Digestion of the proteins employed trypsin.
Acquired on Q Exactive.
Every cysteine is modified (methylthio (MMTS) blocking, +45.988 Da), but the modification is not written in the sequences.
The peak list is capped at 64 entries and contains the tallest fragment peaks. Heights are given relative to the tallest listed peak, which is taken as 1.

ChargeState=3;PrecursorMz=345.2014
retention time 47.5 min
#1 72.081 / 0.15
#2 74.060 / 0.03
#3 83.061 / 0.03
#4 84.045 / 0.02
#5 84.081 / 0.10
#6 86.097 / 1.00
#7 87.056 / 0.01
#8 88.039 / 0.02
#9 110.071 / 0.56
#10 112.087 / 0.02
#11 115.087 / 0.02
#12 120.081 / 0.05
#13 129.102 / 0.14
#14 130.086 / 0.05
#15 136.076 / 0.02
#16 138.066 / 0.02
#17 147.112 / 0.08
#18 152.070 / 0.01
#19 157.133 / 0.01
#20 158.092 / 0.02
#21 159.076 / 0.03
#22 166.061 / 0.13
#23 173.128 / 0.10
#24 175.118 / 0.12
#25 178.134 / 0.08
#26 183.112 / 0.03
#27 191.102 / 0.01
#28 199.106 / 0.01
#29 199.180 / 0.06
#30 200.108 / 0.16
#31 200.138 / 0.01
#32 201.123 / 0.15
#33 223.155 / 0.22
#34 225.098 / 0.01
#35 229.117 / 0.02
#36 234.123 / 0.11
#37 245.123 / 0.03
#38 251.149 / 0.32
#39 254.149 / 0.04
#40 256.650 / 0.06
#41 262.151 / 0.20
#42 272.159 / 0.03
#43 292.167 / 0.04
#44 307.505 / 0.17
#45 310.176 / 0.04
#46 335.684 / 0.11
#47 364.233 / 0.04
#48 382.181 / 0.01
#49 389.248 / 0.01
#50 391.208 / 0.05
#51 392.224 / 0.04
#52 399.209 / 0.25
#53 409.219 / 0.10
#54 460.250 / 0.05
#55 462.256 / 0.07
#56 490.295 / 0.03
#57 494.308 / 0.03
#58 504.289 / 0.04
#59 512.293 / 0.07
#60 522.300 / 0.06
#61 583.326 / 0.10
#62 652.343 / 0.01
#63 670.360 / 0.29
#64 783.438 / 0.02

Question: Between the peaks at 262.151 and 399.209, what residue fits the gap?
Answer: The difference is 137.058, which corresponds to histidine (H), residue mass 137.059.

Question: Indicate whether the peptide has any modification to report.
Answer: No, there is none to report.

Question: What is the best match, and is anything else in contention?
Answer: LHISALHSR (0.99)

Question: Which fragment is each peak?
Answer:
86.10 Imm-L/I
110.07 Imm-H
112.09 Imm-R-NH3
158.09 y1-NH3
159.08 SA internal
173.13 IS-CO internal
175.12 y1
183.11 IS-H2O internal
191.10 y3-H2O^2+
200.11 y3^2+
201.12 IS internal
223.16 a2
225.10 HS internal
245.12 y2-NH3
251.15 b2
254.15 ISA-H2O internal
256.65 y4^2+
262.15 y2
272.16 ISA internal
292.17 y5^2+
307.51 y8^3+
335.68 y6^2+
364.23 b3
382.18 y3-NH3
392.22 y7^2+
399.21 y3
409.22 HISA internal
494.31 a5
504.29 b5-H2O
512.29 y4
522.30 b5
583.33 y5
652.34 y6-H2O
670.36 y6
783.44 y7